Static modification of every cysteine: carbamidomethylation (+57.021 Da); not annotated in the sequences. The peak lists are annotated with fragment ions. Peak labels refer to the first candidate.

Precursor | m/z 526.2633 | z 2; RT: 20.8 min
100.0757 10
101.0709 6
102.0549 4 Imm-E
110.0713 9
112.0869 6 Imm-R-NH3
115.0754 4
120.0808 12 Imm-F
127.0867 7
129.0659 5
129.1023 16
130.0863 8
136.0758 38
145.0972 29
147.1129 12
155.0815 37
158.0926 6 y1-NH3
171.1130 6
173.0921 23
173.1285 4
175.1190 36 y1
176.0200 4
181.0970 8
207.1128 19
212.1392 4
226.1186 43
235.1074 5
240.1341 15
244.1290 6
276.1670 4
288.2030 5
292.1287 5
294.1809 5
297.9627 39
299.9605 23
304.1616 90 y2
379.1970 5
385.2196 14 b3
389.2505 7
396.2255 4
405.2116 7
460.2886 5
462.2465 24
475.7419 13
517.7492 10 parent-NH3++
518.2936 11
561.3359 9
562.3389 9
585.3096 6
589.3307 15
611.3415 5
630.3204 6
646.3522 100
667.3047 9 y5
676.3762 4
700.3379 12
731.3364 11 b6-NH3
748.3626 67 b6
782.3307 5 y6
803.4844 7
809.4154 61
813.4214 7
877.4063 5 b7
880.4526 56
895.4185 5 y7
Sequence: RIDFTDER
Match confidence: 99%
Modifications: none | Precursor error: +2.5 ppm | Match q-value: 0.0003 | Observed mass: 1050.512 Da | Residues the ladder does not order: F4-D6

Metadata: Protease for the digest: trypsin. Mass spectrometer: Orbitrap Exploris 480. Fragmentation method: HCD.